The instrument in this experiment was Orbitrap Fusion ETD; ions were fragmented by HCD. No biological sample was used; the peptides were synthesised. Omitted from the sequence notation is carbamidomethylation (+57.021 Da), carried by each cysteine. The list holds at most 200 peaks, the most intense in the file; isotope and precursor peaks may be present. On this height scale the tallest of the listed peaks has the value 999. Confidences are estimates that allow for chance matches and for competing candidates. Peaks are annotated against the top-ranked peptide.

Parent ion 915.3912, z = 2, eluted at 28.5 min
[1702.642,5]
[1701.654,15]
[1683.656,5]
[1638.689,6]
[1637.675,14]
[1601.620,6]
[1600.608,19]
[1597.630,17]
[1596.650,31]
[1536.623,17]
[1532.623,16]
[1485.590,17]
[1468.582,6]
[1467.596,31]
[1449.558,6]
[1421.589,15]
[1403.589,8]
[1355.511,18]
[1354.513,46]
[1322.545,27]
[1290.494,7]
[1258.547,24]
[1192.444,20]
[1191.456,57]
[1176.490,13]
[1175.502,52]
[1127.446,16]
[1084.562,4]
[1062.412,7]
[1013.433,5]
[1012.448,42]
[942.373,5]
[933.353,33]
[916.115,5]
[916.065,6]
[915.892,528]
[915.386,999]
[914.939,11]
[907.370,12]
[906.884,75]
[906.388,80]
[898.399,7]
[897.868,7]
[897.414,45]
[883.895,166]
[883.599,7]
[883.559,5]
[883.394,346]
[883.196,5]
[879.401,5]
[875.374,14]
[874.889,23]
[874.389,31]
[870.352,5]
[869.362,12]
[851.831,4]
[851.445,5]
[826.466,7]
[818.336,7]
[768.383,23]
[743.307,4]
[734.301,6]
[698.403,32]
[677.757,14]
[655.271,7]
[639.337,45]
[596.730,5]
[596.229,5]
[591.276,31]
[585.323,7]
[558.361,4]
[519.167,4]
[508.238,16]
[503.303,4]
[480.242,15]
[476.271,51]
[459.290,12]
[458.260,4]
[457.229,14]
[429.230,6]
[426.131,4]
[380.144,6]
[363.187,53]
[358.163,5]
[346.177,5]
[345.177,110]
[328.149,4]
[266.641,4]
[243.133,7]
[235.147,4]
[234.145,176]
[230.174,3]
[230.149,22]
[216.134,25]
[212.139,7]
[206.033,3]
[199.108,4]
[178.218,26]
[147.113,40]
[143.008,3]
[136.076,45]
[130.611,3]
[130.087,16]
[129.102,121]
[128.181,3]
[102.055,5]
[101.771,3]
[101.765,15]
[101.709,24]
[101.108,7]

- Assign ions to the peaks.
  147.113 is y(1) +K; 234.145 is y(2) +S; 363.187 is y(3) +E; 476.271 is y(4) +L; 639.337 is y(5) +Y; 768.383 is y(6) +E; 897.414 is y(7) +E; 1012.448 is y(8) +D; 1175.502 is y(9) +Y; 1322.545 is y(10) +M(+15.99); 1485.590 is y(11) +Y; 743.307 is y(11)^2+; 1600.608 is y(12) +D; 1701.654 is y(13) +T; 230.149 is b(2) +KT; 345.177 is b(3) +D; 508.238 is b(4) +Y; 655.271 is b(5) +M(+15.99); 818.336 is b(6) +Y; 933.353 is b(7) +D; 1062.412 is b(8) +E; 1191.456 is b(9) +E; 596.229 is b(9)^2+; 1354.513 is b(10) +Y; 677.757 is b(10)^2+; 1467.596 is b(11) +L; 734.301 is b(11)^2+; 1596.650 is b(12) +E; 1683.656 is b(13) +S; 129.102 is y(1)-H2O; 130.087 is y(1)-NH3; 216.134 is y(2)-H2O; 458.260 is y(4)-H2O; 879.401 is y(7)-H2O; 1258.547 is y(10)-CH4SO; 1421.589 is y(11)-CH4SO; 1536.623 is y(12)-CH4SO; 1637.675 is y(13)-CH4SO; 212.139 is b(2)-H2O; 328.149 is b(3)-NH3; 591.276 is b(5)-CH4SO; 869.362 is b(7)-CH4SO; 1127.446 is b(9)-CH4SO; 1403.589 is b(11)-CH4SO; 1449.558 is b(11)-H2O; 1532.623 is b(12)-CH4SO; 101.108 is a(1); 480.242 is a(4); 883.394 is p-CH4SO^2+; 906.388 is p-H2O^2+; 915.386 is p^2+; 243.133 is int LE; 380.144 is int TDY; 426.131 is int DYM(+15.99); 102.055 is imm. E; 136.076 is imm. Y; 235.147 is y(2) M+1; 346.177 is b(3) M+1; 596.730 is b(9)^2+ M+1; 870.352 is b(7)-CH4SO M+1; 883.895 is p-CH4SO^2+ M+1; 906.884 is p-H2O^2+ M+1; 907.370 is p-H2O^2+ M+2; 915.892 is p^2+ M+1; 1176.490 is y(9) M+1; 1192.444 is b(9) M+1; 1355.511 is b(10) M+1; 1468.582 is b(11) M+1; 1597.630 is b(12) M+1; 1601.620 is y(12) M+1; 1638.689 is y(13)-CH4SO M+1; 1702.642 is y(13) M+1

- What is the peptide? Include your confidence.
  {"KTDYM(+15.99)YDEEYLESK": "99%"}

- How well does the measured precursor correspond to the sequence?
  Theory gives m/z 915.3929; the error is then -1.9 ppm.

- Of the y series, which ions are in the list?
  y1, y2, y3, y4, y5, y6, y7, y8, y9, y10, y11, y12 and y13.